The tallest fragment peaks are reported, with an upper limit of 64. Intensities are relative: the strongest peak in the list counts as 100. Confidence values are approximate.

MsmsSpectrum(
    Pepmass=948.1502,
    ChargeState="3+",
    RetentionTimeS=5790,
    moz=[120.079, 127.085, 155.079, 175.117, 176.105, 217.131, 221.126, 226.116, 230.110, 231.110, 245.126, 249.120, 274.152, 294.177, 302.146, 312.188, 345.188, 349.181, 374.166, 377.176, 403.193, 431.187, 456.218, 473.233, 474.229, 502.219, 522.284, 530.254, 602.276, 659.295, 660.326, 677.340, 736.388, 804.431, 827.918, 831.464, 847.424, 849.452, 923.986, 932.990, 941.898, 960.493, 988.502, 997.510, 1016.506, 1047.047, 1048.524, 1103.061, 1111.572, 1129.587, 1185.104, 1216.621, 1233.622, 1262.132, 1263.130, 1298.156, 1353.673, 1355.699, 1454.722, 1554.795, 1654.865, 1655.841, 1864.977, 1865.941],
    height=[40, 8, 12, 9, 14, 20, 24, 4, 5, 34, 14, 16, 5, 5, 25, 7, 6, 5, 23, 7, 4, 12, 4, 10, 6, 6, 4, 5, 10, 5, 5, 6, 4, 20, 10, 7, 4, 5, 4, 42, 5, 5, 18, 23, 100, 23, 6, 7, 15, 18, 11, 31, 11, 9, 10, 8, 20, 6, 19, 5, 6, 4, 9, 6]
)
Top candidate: FTAGPFEVEPITVTHSIPDC[Carbamidomethyl]SGIVLR
How sure: high, 99%
Formula: C128H200N32O39S
Matched intensity: 84%
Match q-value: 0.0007
Order not shown by the fragments: F1-T2, P10-I11, T12-V13, P18-D19, C20-L25
Fragment annotation:
120.079	immonium F
127.085	int. GP-CO
155.079	int. GP
175.117	y1
217.131	int. PF-CO
221.126	a2
226.116	int. AGP
230.110	int. TAG
231.110	b2-H2O
245.126	int. PF
249.120	b2
294.177	int. PIT-H2O
302.146	b3-H2O
312.188	int. PIT
349.181	a4
374.166	int. PFE
377.176	b4
431.187	int. GPFE
456.218	b5-H2O
473.233	int. PFEV
474.229	b5
602.276	int. PFEVE
677.340	y12²⁺
804.431	y7
827.918	y15²⁺
923.986	y17-H2O²⁺
932.990	y17²⁺
988.502	y18-H2O²⁺
997.510	y18²⁺
1016.506	y9
1047.047	y19²⁺
1103.061	y20-NH3²⁺
1111.572	y20²⁺
1129.587	y10
1185.104	y21²⁺
1216.621	y11
1233.622	y22²⁺
1262.132	y23²⁺
1353.673	y12
1454.722	y13
1864.977	y17

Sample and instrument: The study identifies Nicotiana benthamiana proteins that bind RNA fragments or signal sequences involved in selective small-RNA accumulation. RNA baits were used to trap interacting proteins, which were then identified by LC-MS/MS. Sample conditions: organism: Nicotiana benthamiana. The proteins were cleaved with trypsin. Instrument: Orbitrap Exploris 480, HCD.